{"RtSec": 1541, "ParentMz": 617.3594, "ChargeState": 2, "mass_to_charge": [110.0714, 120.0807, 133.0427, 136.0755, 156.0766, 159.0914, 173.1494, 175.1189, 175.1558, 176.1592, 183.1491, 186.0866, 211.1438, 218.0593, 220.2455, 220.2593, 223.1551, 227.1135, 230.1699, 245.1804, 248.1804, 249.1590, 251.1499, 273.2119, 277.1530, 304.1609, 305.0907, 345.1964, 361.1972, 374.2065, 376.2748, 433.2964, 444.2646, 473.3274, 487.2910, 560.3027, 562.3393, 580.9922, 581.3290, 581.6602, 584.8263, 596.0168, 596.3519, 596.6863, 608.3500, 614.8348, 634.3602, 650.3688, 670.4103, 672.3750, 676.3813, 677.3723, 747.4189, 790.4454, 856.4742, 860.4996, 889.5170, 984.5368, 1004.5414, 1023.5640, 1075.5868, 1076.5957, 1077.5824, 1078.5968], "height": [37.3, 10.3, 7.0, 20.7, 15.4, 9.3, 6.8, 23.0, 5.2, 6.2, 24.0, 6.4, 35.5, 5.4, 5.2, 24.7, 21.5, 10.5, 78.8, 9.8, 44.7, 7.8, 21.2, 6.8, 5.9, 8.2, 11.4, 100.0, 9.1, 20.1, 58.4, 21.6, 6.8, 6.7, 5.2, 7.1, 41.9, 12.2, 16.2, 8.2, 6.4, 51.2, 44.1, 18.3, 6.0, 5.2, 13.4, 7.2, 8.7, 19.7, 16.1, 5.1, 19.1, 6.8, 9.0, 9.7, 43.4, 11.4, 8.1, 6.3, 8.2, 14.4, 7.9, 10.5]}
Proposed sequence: [TMT6plex]-N[Deamidated]VLDGEK[TMT6plex]
Probability: 0.98
Elemental formula: C48[13C]8H94N10[15N]2O18; Monoisotopic mass: 1232.7018 Da; Precursor error: +2.0 ppm; Matched intensity: 32%; Backbone bonds with an ion: 4 of 6; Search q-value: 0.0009; Neutral mass: 1232.704 Da; Stretches of unproven order: L3-D4, G5-E6
Peak labels:
| m/z | ion |
|---|---|
| 230.1699 | intact tag |
| 345.1964 | b1+ |
| 376.2748 | y1+ |
| 444.2646 | b2+ |
| 562.3393 | y3+ |
| 608.3500 | p-H2O++ |
| 672.3750 | b4+ |
| 790.4454 | y5+ |
| 889.5170 | y6+ |

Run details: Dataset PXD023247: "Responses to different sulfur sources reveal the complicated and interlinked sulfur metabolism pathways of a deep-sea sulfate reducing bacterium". Source organism: Oceanidesulfovibrio marinus. Sample details: run type: fraction series; strain: CS1; material: cells. Enzymatic digestion was performed using trypsin. The instrument was Q Exactive Plus, and the fragmentation method was HCD.